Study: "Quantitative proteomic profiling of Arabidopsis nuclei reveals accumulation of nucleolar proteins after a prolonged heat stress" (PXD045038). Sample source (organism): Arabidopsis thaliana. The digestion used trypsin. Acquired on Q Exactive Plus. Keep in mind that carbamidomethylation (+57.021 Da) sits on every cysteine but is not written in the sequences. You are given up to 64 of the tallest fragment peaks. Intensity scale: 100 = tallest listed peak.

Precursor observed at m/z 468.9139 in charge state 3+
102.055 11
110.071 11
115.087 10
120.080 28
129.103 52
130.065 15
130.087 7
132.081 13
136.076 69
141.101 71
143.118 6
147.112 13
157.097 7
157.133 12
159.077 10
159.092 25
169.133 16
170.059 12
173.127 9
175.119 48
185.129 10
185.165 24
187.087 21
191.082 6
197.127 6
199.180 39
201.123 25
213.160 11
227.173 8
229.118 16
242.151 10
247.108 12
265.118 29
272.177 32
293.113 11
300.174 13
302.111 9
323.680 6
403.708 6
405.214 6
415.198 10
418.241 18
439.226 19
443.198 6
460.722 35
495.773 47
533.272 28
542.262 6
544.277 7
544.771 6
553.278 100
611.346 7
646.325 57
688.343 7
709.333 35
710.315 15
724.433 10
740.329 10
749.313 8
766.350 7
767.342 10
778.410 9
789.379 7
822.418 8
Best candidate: LWDLATGESTRR
Match confidence: secure
Runners-up: none close
PTMs: none; Error: +2.9 ppm; Backbone bonds with an ion: 6 of 11; Organism: Arabidopsis thaliana; Precursor neutral mass: 1403.720 Da; Residues the ladder does not order: T6-R11
Ions assigned: 175.119 -> y1 | 403.708 -> y7++ | 439.226 -> y8++ | 495.773 -> y9++ | 553.278 -> y10++ | 646.325 -> y11++ | 300.174 -> b2 | 415.198 -> b3 | 688.343 -> y6-NH3 | 789.379 -> y7-NH3 | 544.277 -> y10-H2O++ | 544.771 -> y10-NH3++ | 272.177 -> a2 | 102.055 -> imm(E) | 159.092 -> imm(W)